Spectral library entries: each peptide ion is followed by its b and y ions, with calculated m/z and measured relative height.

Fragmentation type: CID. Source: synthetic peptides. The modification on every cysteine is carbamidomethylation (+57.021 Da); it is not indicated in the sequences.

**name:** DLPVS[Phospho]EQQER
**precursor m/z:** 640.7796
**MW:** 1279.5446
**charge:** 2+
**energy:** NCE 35
m/z	norm. int.	assignment
526.724	100	y(8)²⁺
592.238	26	b(5)
478.198	17	y(7)²⁺
583.266	13	y(9)²⁺
560.279	4	y(4)
856.320	4	y(6)
1052.441	3	y(8)
425.239	2	b(4)
432.220	2	y(3)
689.321	1	y(5)
955.388	1	y(7)

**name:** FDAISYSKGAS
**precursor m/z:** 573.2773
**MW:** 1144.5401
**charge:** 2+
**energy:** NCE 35
m/z	norm. int.	assignment
699.331	100	y(7)
334.140	31	b(3)
447.224	25	b(4)
520.756	25	b(10)²⁺
612.299	22	y(6)
812.415	16	y(8)
883.452	16	y(9)
1040.505	15	b(10)
263.103	14	b(2)
449.235	13	y(5)
456.727	9	b(8)²⁺
534.256	9	b(5)
499.743	7	y(10)²⁺
350.169	5	y(7)²⁺
697.319	5	b(6)
912.446	5	b(8)
362.203	4	y(4)
442.230	3	y(9)²⁺
485.237	3	b(9)²⁺
969.468	3	b(9)
784.351	2	b(7)
998.479	1	y(10)

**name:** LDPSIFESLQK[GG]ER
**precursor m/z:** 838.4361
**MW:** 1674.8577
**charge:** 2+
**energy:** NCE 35
m/z	norm. int.	assignment
724.381	100	y(11)²⁺
1150.585	21	y(8)
874.474	13	y(6)
674.358	12	y(4)
1003.517	11	y(7)
546.299	10	y(3)
673.356	10	b(6)
802.398	10	b(7)
781.894	6	y(12)²⁺
787.442	5	y(5)
526.287	4	b(5)
1002.514	4	b(9)
675.854	3	y(10)²⁺
1130.573	3	b(10)
304.162	2	y(2)
889.430	2	b(8)
1263.669	2	y(9)
1372.711	2	b(11)
1501.753	2	b(12)
632.338	1	y(9)²⁺

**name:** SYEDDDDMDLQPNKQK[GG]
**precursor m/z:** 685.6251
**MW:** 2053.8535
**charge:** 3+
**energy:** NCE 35
m/z	norm. int.	assignment
902.886	100	y(14)²⁺
838.365	37	y(13)²⁺
728.405	25	y(5)
251.103	11	b(2)
364.706	11	y(5)²⁺
1086.320	7	b(9)
723.338	6	y(11)²⁺
780.852	6	y(12)²⁺
608.311	3	y(9)²⁺
261.156	2	y(1)
380.145	2	b(3)
542.791	2	y(8)²⁺
610.199	2	b(5)
631.352	2	y(4)
665.825	2	y(10)²⁺
840.253	2	b(7)
856.464	2	y(6)
897.860	2	b(15)²⁺
971.293	2	b(8)
984.418	2	y(15)²⁺
1327.463	2	b(11)
389.214	1	y(2)
428.735	1	y(6)²⁺
485.277	1	y(7)²⁺
495.172	1	b(4)
517.309	1	y(3)
725.226	1	b(6)
969.548	1	y(7)
1199.405	1	b(10)

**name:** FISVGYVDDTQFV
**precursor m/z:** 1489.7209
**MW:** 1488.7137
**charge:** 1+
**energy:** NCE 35
m/z	norm. int.	assignment
1372.642	100	b(12)
1229.568	71	y(11)
1043.468	66	y(9)
1225.573	66	b(11)
1097.515	40	b(10)
996.467	29	b(9)
1142.536	29	y(10)
823.383	16	y(7)
766.413	15	b(7)
881.440	14	b(8)
986.447	7	y(8)
609.288	5	y(5)
447.260	2	b(4)
667.345	2	b(6)
724.315	2	y(6)
1342.652	1	y(12)

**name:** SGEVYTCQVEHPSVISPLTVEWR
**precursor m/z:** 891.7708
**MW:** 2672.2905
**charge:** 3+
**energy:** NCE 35
m/z	norm. int.	assignment
1151.070	100	y(19)²⁺
1069.539	67	y(18)²⁺
1200.604	27	y(20)²⁺
1019.015	26	y(17)²⁺
987.526	21	y(8)
760.915	20	y(13)²⁺
900.494	19	y(7)
874.970	17	y(15)²⁺
1100.610	17	y(9)
843.893	16	b(15)²⁺
787.351	11	b(14)²⁺
692.385	10	y(12)²⁺
825.436	9	y(14)²⁺
938.999	8	y(16)²⁺
1153.483	8	b(10)
494.267	6	y(8)²⁺
373.172	5	b(4)
536.235	5	b(5)
637.283	4	b(6)
690.357	4	y(5)
1024.440	4	b(9)
1290.542	4	b(11)
274.103	3	b(3)
361.198	3	y(2)
450.751	3	y(7)²⁺
490.241	3	y(3)
589.309	3	y(4)
737.817	3	b(13)²⁺
803.441	3	y(6)
1383.763	3	y(12)
345.682	2	y(5)²⁺
550.809	2	y(9)²⁺
600.343	2	y(10)²⁺
643.859	2	y(11)²⁺
797.313	2	b(7)
925.372	2	b(8)
1043.001	2	b(19)²⁺
645.775	1	b(11)²⁺
694.301	1	b(12)²⁺
935.936	1	b(17)²⁺
992.478	1	b(18)²⁺
1092.536	1	b(20)²⁺

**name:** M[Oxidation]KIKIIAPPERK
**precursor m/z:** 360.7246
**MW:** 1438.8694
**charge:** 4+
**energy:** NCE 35
m/z	norm. int.	assignment
313.685	100	y(5)²⁺
308.527	59	y(8)³⁺
349.203	51	y(6)²⁺
389.222	49	b(3)
405.745	49	y(7)²⁺
529.309	49	y(4)
407.765	46	b(7)²⁺
432.257	41	y(3)
462.287	41	y(8)²⁺
315.704	35	b(5)²⁺
569.339	30	b(10)²⁺
152.111	27	y(2)²⁺
517.317	27	b(4)
626.362	19	y(5)
456.291	14	b(8)²⁺
276.138	11	b(2)
372.246	11	b(6)²⁺
259.162	8	b(4)²⁺
270.833	8	y(7)³⁺
303.214	8	y(2)
304.530	8	b(8)³⁺
351.226	8	y(9)³⁺
265.158	5	y(4)²⁺
630.401	5	b(5)
697.399	5	y(6)
147.113	3	y(1)

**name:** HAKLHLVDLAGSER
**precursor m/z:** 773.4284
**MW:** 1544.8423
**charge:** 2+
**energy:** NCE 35
m/z	norm. int.	assignment
1096.575	100	y(10)
632.336	85	y(6)
669.380	67	y(12)²⁺
959.516	55	y(9)
1209.659	55	y(11)
914.521	53	b(8)
846.432	52	y(8)
704.899	39	y(13)²⁺
747.363	31	y(7)
700.425	26	b(6)
1337.754	26	y(12)
799.494	19	b(7)
587.341	18	b(5)
1098.642	14	b(10)
548.791	13	y(10)²⁺
448.215	12	y(4)
519.252	12	y(5)
450.282	10	b(4)
337.198	8	b(3)
1027.605	7	b(9)
1371.738	7	b(13)
605.333	4	y(11)²⁺
686.373	3	b(13)²⁺
1408.791	3	y(13)
391.194	2	y(3)
578.335	2	b(11)²⁺
621.851	2	b(12)²⁺
1155.663	2	b(11)
374.185	1	y(7)²⁺

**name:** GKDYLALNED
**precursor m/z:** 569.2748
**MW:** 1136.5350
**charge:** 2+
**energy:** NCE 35
m/z	norm. int.	assignment
761.419	100	b(7)
561.251	83	y(5)
648.335	70	b(6)
377.130	63	y(3)
490.214	62	y(4)
502.756	40	b(9)²⁺
577.298	31	b(5)
875.462	17	b(8)
674.336	14	y(6)
464.214	13	b(4)
263.087	9	y(2)
1004.505	9	b(9)
540.764	5	y(9)²⁺
952.426	5	y(8)
301.151	4	b(3)
186.124	3	b(2)
438.235	3	b(8)²⁺
837.399	2	y(7)

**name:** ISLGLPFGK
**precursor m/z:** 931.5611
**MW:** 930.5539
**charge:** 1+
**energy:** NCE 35
m/z	norm. int.	assignment
448.255	100	y(4)
731.445	16	y(7)
618.361	12	y(6)
818.477	7	y(8)
351.203	4	y(3)
561.340	4	y(5)
728.434	3	b(7)
484.313	2	b(5)
785.456	2	b(8)
371.229	1	b(4)

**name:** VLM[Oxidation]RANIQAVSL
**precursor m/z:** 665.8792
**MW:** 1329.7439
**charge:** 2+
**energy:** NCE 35
m/z	norm. int.	assignment
556.816	100	b(10)²⁺
507.282	60	b(9)²⁺
600.332	46	b(11)²⁺
1112.625	18	b(10)
814.460	14	b(7)
942.519	11	b(8)
1013.556	11	b(9)
517.298	9	y(5)
219.134	7	y(2)
471.763	4	b(8)²⁺
815.462	4	y(8)
318.202	3	y(3)
587.333	3	b(5)
701.376	3	b(6)
389.239	2	y(4)
516.296	2	b(4)
630.382	2	y(6)